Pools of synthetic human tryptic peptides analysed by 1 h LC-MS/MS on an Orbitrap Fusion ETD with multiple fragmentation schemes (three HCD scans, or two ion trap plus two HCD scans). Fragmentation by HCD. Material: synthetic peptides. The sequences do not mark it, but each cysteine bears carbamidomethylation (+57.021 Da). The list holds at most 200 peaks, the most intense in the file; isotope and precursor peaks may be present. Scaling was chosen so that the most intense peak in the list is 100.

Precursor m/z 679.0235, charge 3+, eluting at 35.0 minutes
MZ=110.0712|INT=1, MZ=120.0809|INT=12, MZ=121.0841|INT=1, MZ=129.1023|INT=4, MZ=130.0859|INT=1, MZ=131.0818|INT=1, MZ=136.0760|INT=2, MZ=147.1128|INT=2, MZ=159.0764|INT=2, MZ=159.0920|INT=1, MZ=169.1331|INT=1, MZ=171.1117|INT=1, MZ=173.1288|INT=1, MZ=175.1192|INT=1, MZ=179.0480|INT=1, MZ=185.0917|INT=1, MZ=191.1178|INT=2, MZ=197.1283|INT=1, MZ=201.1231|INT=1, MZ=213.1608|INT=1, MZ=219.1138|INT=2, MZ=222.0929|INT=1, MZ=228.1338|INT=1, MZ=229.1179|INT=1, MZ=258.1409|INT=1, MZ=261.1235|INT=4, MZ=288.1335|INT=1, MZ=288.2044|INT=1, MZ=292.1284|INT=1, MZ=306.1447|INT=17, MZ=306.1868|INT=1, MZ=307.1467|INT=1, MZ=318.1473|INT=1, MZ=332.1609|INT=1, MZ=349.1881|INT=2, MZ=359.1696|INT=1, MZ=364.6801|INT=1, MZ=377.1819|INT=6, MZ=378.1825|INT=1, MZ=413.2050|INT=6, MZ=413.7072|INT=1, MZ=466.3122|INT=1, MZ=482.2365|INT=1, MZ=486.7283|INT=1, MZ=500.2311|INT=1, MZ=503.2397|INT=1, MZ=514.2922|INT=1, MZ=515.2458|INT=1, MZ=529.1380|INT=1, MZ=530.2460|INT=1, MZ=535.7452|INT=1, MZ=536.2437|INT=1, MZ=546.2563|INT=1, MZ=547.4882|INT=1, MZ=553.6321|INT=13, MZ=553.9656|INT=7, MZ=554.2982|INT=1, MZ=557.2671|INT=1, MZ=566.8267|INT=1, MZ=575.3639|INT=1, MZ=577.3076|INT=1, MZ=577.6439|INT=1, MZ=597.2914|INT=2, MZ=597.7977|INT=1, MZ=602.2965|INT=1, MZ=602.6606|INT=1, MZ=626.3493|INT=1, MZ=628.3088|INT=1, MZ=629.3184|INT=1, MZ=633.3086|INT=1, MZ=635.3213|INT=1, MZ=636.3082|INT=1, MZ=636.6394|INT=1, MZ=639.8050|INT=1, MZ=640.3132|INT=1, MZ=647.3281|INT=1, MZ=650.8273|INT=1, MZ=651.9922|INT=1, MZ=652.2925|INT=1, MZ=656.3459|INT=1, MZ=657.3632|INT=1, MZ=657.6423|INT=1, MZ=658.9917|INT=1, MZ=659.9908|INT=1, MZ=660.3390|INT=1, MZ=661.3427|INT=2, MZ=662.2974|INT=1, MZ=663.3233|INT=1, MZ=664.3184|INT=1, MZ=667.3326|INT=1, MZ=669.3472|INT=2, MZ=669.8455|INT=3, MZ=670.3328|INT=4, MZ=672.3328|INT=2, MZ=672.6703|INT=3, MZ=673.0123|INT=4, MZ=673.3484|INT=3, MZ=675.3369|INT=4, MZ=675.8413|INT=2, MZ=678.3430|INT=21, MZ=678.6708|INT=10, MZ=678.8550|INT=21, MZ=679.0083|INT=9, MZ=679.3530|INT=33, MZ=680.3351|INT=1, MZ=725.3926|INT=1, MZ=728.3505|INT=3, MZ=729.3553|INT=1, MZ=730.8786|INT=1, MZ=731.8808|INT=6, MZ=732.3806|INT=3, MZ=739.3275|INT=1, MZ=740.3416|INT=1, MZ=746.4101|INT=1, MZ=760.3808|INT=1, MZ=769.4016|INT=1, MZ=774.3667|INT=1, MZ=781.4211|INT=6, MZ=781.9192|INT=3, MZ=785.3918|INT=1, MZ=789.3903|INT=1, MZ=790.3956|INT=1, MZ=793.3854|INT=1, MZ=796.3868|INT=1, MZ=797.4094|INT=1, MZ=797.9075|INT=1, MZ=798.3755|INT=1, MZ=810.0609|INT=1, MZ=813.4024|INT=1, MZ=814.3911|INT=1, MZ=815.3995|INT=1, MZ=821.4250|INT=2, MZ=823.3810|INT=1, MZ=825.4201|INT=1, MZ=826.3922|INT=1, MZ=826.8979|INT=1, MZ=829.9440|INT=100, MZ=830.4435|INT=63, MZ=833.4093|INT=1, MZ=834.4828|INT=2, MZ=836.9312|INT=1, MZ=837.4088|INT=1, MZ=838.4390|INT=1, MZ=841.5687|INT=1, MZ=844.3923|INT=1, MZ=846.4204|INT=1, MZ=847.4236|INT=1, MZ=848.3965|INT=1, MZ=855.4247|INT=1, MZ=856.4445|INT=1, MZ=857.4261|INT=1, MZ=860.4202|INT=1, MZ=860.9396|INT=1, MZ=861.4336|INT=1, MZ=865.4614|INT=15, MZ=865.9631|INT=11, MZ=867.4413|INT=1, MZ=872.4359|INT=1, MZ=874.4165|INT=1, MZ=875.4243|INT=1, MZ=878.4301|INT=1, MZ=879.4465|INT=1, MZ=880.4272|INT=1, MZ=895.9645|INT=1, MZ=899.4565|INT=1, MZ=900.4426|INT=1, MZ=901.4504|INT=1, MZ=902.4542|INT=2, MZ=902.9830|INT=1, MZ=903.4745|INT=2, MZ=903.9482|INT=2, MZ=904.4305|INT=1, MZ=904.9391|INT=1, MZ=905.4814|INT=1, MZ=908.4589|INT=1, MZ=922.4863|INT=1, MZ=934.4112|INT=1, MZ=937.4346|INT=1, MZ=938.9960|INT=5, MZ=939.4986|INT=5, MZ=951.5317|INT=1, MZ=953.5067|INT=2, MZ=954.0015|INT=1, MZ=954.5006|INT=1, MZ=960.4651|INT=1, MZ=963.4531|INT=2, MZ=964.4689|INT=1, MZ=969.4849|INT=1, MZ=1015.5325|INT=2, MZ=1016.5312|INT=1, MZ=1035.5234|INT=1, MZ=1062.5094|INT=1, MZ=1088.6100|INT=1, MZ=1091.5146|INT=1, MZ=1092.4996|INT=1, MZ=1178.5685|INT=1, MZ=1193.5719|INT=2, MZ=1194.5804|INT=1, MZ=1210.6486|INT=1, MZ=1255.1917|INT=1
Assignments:
F immonium	120.0809
F immonium 13C	121.0841
a2	131.0818
b2	159.0764
int PV-CO	169.1331
y1	175.1192
int PS	185.0917
int AF-CO	191.1178
int PV	197.1283
int VL	213.1608
int AF	219.1138
b3-H2O	288.1335
b3	306.1447
b3 13C	307.1467
a4	349.1881
b4-H2O	359.1696
y6²⁺	364.6801
b4	377.1819
b4 13C	378.1825
y7²⁺	413.2050
y7²⁺ 13C	413.7072
int PVLR	466.3122
y4	503.2397
y16³⁺	577.3076
y16³⁺ 13C	577.6439
y11²⁺	597.2914
y11²⁺ 13C	597.7977
y12²⁺	675.3369
y12²⁺ 13C	675.8413
y6	728.3505
y6 13C	729.3553
y13²⁺	731.8808
y13²⁺ 13C	732.3806
y14²⁺	781.4211
y14²⁺ 13C	781.9192
y15-NH3²⁺	821.4250
y15²⁺	829.9440
y15²⁺ 13C	830.4435
y16²⁺	865.4614
y16²⁺ 13C	865.9631
y17²⁺	938.9960
y17²⁺ 13C	939.4986
y11	1193.5719
y11 13C	1194.5804
b12	1210.6486
Rank 1: SAFAPVLRPPSSPPQACPR - 99%
Modified residues: only the fixed ones | Cleavages seen: 11 of 18 | Precursor neutral mass: 2034.049 Da